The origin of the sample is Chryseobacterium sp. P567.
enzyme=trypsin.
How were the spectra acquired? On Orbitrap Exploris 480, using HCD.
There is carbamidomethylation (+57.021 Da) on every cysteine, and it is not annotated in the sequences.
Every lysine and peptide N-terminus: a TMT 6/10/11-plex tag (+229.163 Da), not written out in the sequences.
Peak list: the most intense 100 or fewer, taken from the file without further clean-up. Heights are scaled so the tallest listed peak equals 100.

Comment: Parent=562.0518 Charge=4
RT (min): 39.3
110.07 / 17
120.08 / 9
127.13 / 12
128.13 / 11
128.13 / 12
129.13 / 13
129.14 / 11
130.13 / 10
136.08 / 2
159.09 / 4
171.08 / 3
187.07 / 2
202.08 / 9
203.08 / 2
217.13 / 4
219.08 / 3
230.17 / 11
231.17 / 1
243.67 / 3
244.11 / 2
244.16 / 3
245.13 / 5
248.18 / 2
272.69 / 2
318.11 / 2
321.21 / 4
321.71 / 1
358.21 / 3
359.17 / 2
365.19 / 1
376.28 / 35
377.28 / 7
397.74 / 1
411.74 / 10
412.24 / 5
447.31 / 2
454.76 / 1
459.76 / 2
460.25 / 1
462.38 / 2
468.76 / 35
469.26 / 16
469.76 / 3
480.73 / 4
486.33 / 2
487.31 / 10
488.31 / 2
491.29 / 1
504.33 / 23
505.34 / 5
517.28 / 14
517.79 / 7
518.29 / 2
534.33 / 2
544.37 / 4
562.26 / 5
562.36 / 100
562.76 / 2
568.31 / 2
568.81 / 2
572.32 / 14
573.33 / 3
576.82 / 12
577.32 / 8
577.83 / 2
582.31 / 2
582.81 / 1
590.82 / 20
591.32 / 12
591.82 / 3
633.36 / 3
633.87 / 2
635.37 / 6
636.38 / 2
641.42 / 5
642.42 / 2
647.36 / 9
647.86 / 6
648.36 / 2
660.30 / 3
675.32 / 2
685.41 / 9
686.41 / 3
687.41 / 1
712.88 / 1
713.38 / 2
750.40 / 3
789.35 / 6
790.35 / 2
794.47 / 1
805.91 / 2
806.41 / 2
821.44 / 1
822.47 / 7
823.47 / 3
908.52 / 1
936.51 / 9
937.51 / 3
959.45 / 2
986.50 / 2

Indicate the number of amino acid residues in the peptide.
The peptide is 15 residues long.

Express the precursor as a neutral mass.
From (m/z − 1.00728) × 4 we get 2244.178 Da.

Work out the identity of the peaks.
y1 = 376.28, b6^2 = 468.76, y2 = 504.33, b8^2 = 590.82, immonium H = 110.07, b6^2 13C = 469.26, b3 = 572.32, b7^2 = 517.28, reporter ion = 129.13, reporter ion = 128.13, b8^2 13C = 591.32, reporter ion = 127.13, tag ion = 230.17, reporter ion = 129.14, reporter ion = 128.13, b5^2 = 411.74, reporter ion = 130.13, y2-NH3 = 487.31, b4 = 685.41, immonium F = 120.08, b9^2 = 647.36, b6 = 936.51, b5 = 822.47, y1 13C = 377.28, b7^2 13C = 517.79, y3 = 635.37, b9^2 13C = 647.86, internal PF = 245.13, b5^2 13C = 412.24, y2 13C = 505.34, internal PF-CO = 217.13, b4 13C = 686.41, b8^2 13C2 = 591.82, b6^2 13C2 = 469.76, b6 13C = 937.51, b5 13C = 823.47, y4 = 750.40, b3 13C = 573.33, internal PFL = 358.21, y2-NH3^2 = 244.16, internal MAD = 318.11, b12^2 13C = 806.41, b8-NH3^2 = 582.31, y2-NH3 13C = 488.31, internal NPF = 359.17, y2-H2O = 486.33, b6-H2O^2 = 459.76, b9^2 13C2 = 648.36, b12^2 = 805.91, internal PFLMAD = 675.32, b7^2 13C2 = 518.29, y3 13C = 636.38, b10^2 13C = 713.38, internal AD = 187.07, b8-NH3^2 13C = 582.81, tag ion 13C = 231.17, internal IHN = 365.19, y5 = 821.44, a6 = 908.52, b10^2 = 712.88, b4 13C2 = 687.41, a5 = 794.47

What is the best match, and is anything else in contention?
* LNDIHNPFLMADMQK | 0.99

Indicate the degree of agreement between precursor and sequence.
The m/z should be 562.0523 in theory, so the error is -0.9 ppm.

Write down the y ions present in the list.
y1, y2, y3, y4 and y5.

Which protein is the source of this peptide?
Single-stranded-DNA-specific exonuclease RecJ (recJ, A0A1Z3W7H8, Chryseobacterium indologenes), residues 52 to 66 (not unique: other genes encoding it, 1).

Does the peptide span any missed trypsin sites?
There are none.